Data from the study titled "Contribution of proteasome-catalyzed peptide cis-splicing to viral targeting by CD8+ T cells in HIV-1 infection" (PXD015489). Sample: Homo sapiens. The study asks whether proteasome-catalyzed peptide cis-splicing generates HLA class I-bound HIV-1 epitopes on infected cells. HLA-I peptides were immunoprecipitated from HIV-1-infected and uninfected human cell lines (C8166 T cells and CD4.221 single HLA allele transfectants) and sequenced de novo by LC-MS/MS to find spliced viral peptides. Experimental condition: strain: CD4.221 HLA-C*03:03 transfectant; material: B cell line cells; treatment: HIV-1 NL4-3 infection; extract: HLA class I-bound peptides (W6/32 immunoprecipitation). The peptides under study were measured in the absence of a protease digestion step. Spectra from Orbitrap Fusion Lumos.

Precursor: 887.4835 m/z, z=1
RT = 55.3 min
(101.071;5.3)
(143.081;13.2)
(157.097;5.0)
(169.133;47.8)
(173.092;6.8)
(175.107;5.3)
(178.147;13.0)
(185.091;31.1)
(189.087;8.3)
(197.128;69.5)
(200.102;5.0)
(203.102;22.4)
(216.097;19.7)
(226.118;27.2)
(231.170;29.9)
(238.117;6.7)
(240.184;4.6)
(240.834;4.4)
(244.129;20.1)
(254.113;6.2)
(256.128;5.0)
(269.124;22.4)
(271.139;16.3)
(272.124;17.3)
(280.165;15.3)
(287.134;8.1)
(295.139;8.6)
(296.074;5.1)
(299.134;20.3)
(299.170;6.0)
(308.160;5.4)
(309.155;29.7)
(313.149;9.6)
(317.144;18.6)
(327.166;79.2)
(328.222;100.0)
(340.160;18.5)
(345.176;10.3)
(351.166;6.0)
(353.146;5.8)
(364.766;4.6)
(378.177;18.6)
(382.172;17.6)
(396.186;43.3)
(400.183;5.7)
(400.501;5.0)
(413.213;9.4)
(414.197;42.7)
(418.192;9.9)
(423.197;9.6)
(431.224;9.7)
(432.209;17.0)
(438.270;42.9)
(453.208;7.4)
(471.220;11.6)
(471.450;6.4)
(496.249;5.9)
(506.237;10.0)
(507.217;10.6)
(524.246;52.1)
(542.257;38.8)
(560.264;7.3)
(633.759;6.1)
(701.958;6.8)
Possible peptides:
1) AATTSQPVL (almost certain, 99%)
Modifications: none
Calculated mass: 886.4760 Da
Explained intensity: 41%
Bond coverage: 6 of 8
Protein: Breakpoint cluster region protein (BCR, P11274)
Location: 530-538
Organism: Homo sapiens
Measured neutral mass: 886.476 Da
Peak identities: {"Q immonium": 101.071, "b2": 143.081, "y2": 231.170, "b3": 244.129, "internal SQP-H2O": 295.139, "internal TSQ-H2O": 299.134, "internal SQP": 313.149, "internal TSQ": 317.144, "b4-H2O": 327.166, "y3": 328.222, "b4": 345.176, "b5-H2O": 414.197, "internal TTSQ": 418.192, "b5": 432.209, "y4-H2O": 438.270, "b6-H2O": 542.257, "b6": 560.264}